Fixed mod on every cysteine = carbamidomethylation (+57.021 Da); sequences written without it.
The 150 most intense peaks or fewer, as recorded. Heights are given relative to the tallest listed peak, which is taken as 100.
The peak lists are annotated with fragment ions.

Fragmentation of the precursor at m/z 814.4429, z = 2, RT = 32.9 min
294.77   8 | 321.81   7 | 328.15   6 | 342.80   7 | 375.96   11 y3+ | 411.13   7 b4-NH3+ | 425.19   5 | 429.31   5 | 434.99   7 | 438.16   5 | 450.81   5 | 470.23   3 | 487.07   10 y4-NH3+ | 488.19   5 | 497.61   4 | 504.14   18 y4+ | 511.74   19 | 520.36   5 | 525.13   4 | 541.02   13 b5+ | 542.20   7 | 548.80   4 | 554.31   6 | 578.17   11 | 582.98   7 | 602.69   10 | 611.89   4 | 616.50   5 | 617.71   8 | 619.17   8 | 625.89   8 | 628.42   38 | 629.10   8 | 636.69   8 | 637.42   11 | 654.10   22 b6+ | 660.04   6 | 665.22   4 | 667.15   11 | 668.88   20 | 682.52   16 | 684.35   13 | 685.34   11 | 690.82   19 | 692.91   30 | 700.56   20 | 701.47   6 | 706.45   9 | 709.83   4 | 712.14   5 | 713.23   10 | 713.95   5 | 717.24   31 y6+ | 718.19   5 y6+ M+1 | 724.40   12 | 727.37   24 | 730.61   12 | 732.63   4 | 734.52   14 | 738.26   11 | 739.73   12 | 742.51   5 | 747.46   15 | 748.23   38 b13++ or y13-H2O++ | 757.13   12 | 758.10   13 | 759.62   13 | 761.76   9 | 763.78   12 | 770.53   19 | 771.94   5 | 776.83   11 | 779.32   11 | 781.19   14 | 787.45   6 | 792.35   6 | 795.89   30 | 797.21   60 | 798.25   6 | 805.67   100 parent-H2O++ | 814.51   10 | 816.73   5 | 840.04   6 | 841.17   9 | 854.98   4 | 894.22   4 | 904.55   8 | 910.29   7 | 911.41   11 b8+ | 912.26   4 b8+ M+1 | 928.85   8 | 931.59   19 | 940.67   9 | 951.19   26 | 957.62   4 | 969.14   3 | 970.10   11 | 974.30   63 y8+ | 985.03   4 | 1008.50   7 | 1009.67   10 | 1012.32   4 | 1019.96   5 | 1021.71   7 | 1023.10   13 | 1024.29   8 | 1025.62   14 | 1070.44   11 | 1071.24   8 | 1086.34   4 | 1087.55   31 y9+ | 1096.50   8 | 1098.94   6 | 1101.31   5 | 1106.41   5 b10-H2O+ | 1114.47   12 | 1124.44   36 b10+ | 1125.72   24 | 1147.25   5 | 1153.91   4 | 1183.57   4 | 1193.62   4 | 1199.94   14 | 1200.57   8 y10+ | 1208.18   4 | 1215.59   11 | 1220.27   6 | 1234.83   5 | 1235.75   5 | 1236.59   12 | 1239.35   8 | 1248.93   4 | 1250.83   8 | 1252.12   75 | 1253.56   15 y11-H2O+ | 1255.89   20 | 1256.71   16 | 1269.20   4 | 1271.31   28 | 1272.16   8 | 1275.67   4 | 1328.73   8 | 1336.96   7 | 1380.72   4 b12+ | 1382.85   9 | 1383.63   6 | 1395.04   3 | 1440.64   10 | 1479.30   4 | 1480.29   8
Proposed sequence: NLEALIKENVQKND
ID confidence: almost certain, 99%
Close rivals: n/a
PTMs: none
Theoretical neutral mass: 1626.8577 Da
Precursor mass error: +8.3 ppm
Cleavages seen: 7 of 13
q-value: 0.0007
Protein: HPr kinase/phosphorylase (hprK, A0A2T5IMG9)
Residues: 299-312
Species: Trichococcus patagoniensis
Precursor neutral mass: 1626.871 Da
Residues whose order the peaks leave open: N1-A4, K7-E8, N9-V10, N13-D14

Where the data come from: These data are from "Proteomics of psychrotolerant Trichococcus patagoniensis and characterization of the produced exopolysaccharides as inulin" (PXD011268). The sample originates from Trichococcus patagoniensis. The sample: strain: DSM 18806T; material: cells; treatment: growth at 0 °C; extract: French press lysate, in-gel tryptic digest; fraction: gel slice d. Proteins were cut into peptides with trypsin. Instrument: LTQ Orbitrap, CID. The fragment scans are low resolution (about ±0.5 m/z).